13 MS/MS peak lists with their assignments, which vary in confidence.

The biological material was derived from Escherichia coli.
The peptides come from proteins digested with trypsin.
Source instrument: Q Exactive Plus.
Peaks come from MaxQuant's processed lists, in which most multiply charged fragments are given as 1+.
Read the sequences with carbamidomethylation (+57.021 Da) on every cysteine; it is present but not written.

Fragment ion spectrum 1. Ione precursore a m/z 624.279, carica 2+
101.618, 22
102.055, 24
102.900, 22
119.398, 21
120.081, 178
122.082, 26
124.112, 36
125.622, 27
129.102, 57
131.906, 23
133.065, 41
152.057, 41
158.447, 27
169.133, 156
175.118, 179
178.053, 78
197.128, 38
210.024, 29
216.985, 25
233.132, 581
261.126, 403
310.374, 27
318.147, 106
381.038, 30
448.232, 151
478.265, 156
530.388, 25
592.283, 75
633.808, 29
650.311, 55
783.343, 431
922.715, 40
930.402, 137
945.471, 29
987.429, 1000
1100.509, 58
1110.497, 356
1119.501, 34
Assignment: M(ox)LGFGYDWSR
Certainty: 99%
Calculated mass: 1246.5441 Da
Annotation: imm(F) 120.081, y1 175.118, b2-CH4SO 197.128, a2 233.132, b2 261.126, b3 318.147, y3 448.232, y6 783.343, y7 930.402, y8 987.429, y9 1100.509

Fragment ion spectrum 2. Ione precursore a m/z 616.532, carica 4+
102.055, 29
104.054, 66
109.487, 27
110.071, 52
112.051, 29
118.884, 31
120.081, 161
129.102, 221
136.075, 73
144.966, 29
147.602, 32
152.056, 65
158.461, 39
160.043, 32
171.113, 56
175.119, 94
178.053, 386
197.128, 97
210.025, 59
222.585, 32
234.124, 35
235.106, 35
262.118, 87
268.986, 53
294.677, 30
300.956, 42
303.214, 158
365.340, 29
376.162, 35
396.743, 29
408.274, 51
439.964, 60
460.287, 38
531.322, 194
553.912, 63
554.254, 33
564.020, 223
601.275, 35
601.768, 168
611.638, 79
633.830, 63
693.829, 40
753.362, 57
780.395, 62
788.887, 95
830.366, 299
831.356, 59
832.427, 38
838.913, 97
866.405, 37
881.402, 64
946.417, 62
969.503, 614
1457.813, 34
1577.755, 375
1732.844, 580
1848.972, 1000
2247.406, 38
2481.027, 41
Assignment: NFNPVMTPEDEPDWKNMDKR
Certainty: 90%
Calculated mass: 2462.0995 Da
Annotation: imm(E) 102.055, imm(M) 104.054, imm(F) 120.081, y1 175.119, a2 234.124, b2 262.118, y2 303.214, b3 376.162, y13+++ 553.912, y13++ 830.366, y15++ 946.417

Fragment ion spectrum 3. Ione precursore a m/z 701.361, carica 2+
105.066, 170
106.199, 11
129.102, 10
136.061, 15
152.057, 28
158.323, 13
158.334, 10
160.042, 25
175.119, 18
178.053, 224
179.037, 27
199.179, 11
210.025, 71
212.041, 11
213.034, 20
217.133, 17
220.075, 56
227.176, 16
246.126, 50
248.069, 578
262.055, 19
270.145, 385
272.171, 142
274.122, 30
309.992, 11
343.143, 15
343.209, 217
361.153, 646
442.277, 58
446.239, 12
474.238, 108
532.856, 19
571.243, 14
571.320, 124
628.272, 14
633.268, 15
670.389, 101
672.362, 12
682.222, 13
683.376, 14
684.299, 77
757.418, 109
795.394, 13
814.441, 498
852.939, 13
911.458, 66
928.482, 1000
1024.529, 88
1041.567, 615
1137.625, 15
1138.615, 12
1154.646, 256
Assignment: SCLLNGSVEVAPR
Certainty: 99%
Calculated mass: 1400.7082 Da
Annotation: y1 175.119, internal-LL-CO 199.179, a2 220.075, internal-LL 227.176, internal-CL-CO 246.126, b2 248.069, y2 272.171, internal-CL 274.122, b3-H2O 343.143, y3 343.209, b3 361.153, y4 442.277, a4 446.239, b4 474.238, y5 571.320, b6-NH3 628.272, y6 670.389, y7 757.418, y8 814.441, y9-NH3 911.458, y9 928.482, y10 1041.567, y11-NH3 1137.625, y11 1154.646

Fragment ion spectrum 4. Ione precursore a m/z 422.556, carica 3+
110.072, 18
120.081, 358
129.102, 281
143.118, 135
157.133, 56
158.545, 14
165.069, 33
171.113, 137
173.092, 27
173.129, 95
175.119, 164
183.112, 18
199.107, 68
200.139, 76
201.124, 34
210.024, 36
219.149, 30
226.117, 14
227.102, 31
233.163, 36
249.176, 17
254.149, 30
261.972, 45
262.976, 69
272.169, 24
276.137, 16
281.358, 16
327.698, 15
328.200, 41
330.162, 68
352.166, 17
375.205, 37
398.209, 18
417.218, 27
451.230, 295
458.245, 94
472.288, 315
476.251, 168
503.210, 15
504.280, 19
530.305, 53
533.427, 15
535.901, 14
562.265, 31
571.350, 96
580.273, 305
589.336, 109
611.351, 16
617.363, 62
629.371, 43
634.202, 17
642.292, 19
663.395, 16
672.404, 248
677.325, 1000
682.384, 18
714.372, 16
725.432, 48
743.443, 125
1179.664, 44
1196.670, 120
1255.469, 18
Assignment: M(ox)KVTLPEFER
Certainty: 99%
Calculated mass: 1264.6486 Da
Annotation: imm(F) 120.081, internal-VT-CO 173.129, y1 175.119, internal-VT-H2O 183.112, internal-PE-CO 199.107, internal-VT 201.124, y3++ 226.117, internal-PE 227.102, b2 276.137, y5-H2O++ 330.162, b3 375.205, y3 451.230, b4-H2O 458.245, b4 476.251, internal-PEFE 503.210, y4-H2O 562.265, y4 580.273, b5 589.336, y5 677.325

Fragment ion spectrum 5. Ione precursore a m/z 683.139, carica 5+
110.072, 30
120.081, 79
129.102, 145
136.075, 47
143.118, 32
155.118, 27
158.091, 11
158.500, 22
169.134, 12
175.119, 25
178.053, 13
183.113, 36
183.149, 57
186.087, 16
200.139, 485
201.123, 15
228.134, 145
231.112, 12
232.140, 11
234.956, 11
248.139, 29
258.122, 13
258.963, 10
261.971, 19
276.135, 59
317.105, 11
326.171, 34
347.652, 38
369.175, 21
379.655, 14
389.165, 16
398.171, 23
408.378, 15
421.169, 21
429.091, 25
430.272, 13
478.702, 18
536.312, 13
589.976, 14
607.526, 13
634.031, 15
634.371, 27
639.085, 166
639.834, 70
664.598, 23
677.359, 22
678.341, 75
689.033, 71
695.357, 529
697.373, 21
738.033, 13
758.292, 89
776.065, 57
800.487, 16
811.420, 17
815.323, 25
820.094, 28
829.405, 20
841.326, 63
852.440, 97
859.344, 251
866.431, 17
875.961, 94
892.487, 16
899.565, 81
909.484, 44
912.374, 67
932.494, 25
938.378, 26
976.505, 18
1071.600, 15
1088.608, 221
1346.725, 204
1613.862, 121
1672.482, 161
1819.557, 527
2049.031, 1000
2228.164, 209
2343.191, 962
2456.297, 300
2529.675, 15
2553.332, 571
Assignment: M(ox)AMHGVDTPIDYLNSHGTSTPVGDVKELAAIR
Certainty: 50%
Close rivals: MAM(ox)HGVDTPIDYLNSHGTSTPVGDVKELAAIR, probability 35%
Annotation, assuming the first: imm(H) 110.072, imm(Y) 136.075, y1-NH3 158.091, y1 175.119, internal-PID 326.171, internal-PVGD 369.175, b7++ 379.655, b8-H2O++ 421.169, y4 430.272, b9++ 478.702, y10++ 536.312, y12++ 634.371, y20+++ 689.033, b7 758.292, y7 800.487, b8-H2O 841.326, b8 859.344, y17++ 875.961, y8 899.565, b9-H2O 938.378, y19++ 976.505, y10 1071.600, y16 1613.862, y21 2228.164, y22 2343.191, y23 2456.297, y24 2553.332

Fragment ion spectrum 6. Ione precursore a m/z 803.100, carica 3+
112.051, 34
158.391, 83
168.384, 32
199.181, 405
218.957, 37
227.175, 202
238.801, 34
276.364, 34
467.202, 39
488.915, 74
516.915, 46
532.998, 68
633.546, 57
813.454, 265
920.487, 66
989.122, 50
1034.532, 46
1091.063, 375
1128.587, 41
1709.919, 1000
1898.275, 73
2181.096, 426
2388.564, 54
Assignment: ILGGDLEPTLGNVSLDPNERIGK
Certainty: 60%
Close rivals: something unlisted, probability 40%
Annotation: a2 199.181, b2 227.175, y7 813.454, y21++ 1091.063, y10 1128.587, y16 1709.919, y21 2181.096

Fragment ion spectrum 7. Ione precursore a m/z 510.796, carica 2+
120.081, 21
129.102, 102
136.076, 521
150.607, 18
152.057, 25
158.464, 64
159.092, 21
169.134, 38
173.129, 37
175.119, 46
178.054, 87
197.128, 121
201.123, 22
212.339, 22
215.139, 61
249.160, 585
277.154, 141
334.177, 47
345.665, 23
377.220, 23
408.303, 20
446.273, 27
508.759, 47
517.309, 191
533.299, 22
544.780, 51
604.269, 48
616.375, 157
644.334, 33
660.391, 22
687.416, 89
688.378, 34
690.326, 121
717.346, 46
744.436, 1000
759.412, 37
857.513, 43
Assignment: YLQAIEKR
Certainty: 98%
Calculated mass: 1019.5764 Da
Annotation: imm(Y) 136.076, y1 175.119, a2 249.160, b2 277.154, a3 377.220, y5 616.375, y6 744.436, y7 857.513

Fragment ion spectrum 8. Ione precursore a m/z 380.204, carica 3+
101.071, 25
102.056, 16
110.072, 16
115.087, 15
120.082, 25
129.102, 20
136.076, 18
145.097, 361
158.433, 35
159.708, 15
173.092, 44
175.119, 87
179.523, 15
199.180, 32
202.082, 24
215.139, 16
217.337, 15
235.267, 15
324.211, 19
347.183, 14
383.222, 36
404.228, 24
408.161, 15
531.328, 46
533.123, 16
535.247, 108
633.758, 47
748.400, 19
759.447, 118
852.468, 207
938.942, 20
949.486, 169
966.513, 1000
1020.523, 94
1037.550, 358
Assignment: TANSGYLTRR
Certainty: 99%
Calculated mass: 1137.5891 Da
Annotation: imm(Y) 136.076, a2 145.097, b2 173.092, y1 175.119, internal-NS 202.082, internal-LT 215.139, y6++ 383.222, y7 852.468, y8-NH3 949.486, y8 966.513, y9-NH3 1020.523, y9 1037.550

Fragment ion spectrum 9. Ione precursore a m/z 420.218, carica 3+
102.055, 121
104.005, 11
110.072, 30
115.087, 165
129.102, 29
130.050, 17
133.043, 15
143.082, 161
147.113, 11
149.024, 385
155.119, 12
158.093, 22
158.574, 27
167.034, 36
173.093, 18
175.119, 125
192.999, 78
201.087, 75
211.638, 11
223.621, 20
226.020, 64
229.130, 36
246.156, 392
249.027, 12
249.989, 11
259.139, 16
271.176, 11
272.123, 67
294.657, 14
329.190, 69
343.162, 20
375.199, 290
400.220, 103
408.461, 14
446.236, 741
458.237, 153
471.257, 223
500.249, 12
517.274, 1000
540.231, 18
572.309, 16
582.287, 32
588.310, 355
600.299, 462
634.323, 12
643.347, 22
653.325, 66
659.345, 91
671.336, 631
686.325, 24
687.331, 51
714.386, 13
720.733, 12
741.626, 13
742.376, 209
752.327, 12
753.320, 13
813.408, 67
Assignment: KAEAAEAAAAEAR
Certainty: 99%
Calculated mass: 1257.6313 Da
Annotation: imm(E) 102.055, internal-AA-CO 115.087, internal-AA 143.082, y1-NH3 158.093, internal-AE-CO 173.093, y1 175.119, internal-AE 201.087, y4++ 223.621, y2-NH3 229.130, y2 246.156, y5++ 259.139, internal-AEA 272.123, y6++ 294.657, internal-AEAA 343.162, y3 375.199, b4 400.220, y4 446.236, b5 471.257, y5-NH3 500.249, y5 517.274, b6-H2O 582.287, y6 588.310, b6 600.299, b7-H2O 653.325, y7 659.345, b7 671.336, b8 742.376, b9 813.408

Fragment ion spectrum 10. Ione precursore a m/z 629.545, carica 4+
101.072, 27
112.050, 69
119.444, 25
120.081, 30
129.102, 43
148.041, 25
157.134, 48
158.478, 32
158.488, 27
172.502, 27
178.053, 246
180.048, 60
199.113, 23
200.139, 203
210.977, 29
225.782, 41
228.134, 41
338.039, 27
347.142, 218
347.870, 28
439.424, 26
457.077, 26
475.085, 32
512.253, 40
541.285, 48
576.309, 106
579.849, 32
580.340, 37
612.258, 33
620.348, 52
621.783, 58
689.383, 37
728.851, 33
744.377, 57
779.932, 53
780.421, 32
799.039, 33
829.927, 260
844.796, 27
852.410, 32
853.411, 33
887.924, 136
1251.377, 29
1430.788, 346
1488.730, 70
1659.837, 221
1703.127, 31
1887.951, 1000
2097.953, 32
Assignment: M(ox)M(ox)MDSSNQQSNAKVELLDSARK
Certainty: 35%
Close rivals: M(ox)MM(ox)DSSNQQSNAKVELLDSARK, probability 30%; MM(ox)M(ox)DSSNQQSNAKVELLDSARK, probability 20%
Annotation, assuming the first: imm(Q) 101.072, y1-H2O 129.102, y5 576.309, y10++ 579.849, y6 689.383, y14++ 779.932, y13 1430.788, y17 1887.951

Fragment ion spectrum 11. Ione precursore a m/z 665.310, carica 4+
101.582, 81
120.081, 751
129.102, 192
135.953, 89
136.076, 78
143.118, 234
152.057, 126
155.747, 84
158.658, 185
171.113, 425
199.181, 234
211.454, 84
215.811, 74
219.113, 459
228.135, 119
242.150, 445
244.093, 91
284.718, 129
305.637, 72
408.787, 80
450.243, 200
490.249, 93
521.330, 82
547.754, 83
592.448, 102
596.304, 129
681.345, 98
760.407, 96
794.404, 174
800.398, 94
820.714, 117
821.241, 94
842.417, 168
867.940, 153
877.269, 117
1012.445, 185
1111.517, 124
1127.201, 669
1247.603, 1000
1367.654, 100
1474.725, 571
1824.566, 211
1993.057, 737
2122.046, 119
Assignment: GTENEDFMFLNLGPNHPSAHGAFR
Certainty: 90%
Calculated mass: 2657.2081 Da
Annotation: imm(F) 120.081, y4 450.243, y9++ 490.249, y15++ 794.404, y8 842.417, y16++ 867.940, y12 1247.603, y14 1474.725

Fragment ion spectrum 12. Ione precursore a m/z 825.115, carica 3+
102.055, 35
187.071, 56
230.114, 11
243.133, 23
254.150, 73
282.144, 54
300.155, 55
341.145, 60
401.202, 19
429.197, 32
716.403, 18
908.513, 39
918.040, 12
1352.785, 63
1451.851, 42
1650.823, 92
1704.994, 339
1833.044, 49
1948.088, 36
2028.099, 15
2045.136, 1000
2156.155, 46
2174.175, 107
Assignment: EGIEPDQPGVVGPIKQIEALQQK
Certainty: 90%
Calculated mass: 2472.3224 Da
Annotation: a1 102.055, b2 187.071, internal-IE 243.133, internal-PGV 254.150, b3-H2O 282.144, b3 300.155, internal-PDQ 341.145, a4 401.202, b4 429.197, y17-NH3++ 908.513, y12 1352.785, y13 1451.851, y16 1704.994, y17 1833.044, y18 1948.088, y19-NH3 2028.099, y19 2045.136, y20-H2O 2156.155, y20 2174.175

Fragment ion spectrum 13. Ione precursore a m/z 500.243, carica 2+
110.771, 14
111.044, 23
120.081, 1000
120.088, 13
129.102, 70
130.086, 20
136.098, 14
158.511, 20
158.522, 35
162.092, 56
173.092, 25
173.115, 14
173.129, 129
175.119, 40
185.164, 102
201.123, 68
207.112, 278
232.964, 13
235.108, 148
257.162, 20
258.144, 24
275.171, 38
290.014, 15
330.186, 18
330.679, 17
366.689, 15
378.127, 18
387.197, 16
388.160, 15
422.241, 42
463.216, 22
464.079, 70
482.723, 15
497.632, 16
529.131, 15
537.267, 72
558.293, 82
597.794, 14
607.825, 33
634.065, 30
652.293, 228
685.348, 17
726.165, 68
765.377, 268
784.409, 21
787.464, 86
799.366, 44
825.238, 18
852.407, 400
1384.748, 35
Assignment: FSIDDFQK
Certainty: 99%
Calculated mass: 998.4709 Da
Annotation: imm(F) 120.081, y1-H2O 129.102, y1-NH3 130.086, internal-SI-CO 173.129, internal-SI 201.123, a2 207.112, b2 235.108, y2-H2O 257.162, y2-NH3 258.144, y2 275.171, b3-H2O 330.186, internal-DDF 378.127, y3 422.241, b4 463.216, y4 537.267, y5 652.293, y6 765.377, y7 852.407